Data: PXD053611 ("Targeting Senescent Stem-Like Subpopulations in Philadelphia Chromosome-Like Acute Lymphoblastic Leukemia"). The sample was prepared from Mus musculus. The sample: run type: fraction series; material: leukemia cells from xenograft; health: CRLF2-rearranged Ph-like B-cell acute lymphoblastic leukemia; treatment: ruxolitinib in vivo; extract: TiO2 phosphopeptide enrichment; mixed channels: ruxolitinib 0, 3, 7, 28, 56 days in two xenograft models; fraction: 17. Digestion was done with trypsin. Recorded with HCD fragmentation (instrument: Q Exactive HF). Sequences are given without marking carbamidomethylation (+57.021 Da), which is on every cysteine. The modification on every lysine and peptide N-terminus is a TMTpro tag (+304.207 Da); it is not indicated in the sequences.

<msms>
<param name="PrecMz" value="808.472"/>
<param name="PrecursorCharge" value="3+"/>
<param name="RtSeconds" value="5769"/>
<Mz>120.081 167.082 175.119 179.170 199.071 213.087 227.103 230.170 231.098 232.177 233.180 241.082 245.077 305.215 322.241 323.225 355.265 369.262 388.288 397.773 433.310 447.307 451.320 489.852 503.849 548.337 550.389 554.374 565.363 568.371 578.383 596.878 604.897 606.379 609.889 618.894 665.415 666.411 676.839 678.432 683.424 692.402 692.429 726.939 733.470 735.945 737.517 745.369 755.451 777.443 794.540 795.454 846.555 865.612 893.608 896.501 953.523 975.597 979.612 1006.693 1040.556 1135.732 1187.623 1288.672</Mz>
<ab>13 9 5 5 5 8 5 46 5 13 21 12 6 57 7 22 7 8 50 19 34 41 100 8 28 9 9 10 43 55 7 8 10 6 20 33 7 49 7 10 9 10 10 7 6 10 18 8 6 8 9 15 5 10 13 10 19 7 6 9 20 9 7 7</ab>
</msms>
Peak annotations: y1 +K (451.320); y2 +N (565.363); y3 +T (666.411); y4 +E (795.454); y5 +T (896.501); y6 +G (953.523); y7 +S (1040.556); y8 +F (1187.623); y9 +T (1288.672); b1 +K (737.517); b1(2+) (369.262); b2 +G (794.540); b2(2+) (397.773); b3 +V (893.608); b3(2+) (447.307); b4 +L (1006.693); b4(2+) (503.849); b5 +E (1135.732); b5(2+) (568.371); b6(2+) +T (618.894); b7(2+) +F (692.429); b8(2+) +S (735.945); y1-H2O (433.310); y2-NH3 (548.337); y4-H2O (777.443); b6-H2O(2+) (609.889); b7-H2O(2+) (683.424); b8-H2O(2+) (726.939); b9-H2O(2+) (755.451); a3 (865.612); internal-ET-H2O (213.087); internal-ET (231.098); Imm-F (120.081); cleaved tag (305.215)
Best candidate: KGVLETFSGTETNK [very strong]
PTMs: only the fixed ones
Calculated mass: 2422.3889 Da
Matched intensity: 68%
Neutral mass: 2422.394 Da